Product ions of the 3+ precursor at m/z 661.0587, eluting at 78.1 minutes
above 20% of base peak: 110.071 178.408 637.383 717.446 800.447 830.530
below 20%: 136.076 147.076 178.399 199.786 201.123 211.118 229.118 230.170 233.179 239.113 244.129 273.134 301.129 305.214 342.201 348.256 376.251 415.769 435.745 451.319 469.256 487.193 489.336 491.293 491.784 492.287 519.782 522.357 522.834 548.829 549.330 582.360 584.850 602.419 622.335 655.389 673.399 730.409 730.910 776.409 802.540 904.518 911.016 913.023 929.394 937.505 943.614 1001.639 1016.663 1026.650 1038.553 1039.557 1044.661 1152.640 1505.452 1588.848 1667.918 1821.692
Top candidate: [TMTpro]-AIIDILTHYDAK[TMTpro]
ID confidence: 99%
Mods: a TMTpro tag on the N-terminus and a TMTpro tag on K12 | Chemical formula: C79[13C]14H151N17[15N]4O25 | Calculated monoisotopic mass: 1980.1541 Da | Matched intensity: 62% | Bond coverage: 11 of 11 | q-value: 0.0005 | Cleavage: one end was not made by the enzyme
What each peak is: 110.071 is imm(H), 136.076 is imm(Y), 201.123 is ID-CO internal, 211.118 is TH-CO internal, 229.118 is ID internal, 239.113 is TH internal, 273.134 is HY-CO internal, 301.129 is HY internal, 305.214 is cleaved tag, 342.201 is IID internal, 348.256 is a1, 376.251 is b1, 451.319 is y1, 469.256 is y5^2, 487.193 is HYDA internal, 489.336 is b2, 519.782 is y6^2, 522.357 is y2, 582.360 is b8-H2O^2, 602.419 is b3, 637.383 is y3, 717.446 is b4, 730.409 is b10^2, 800.447 is y4, 802.540 is a5, 830.530 is b5, 937.505 is y5, 943.614 is b6, 1016.663 is a7, 1026.650 is b7-H2O, 1038.553 is y6, 1039.557 is y6 M+1, 1044.661 is b7

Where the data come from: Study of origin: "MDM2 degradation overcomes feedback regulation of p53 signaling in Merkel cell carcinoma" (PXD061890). The sample originates from Homo sapiens. The digestion used trypsin. The measurements used Orbitrap Fusion Lumos as the mass spectrometer and HCD for fragmentation.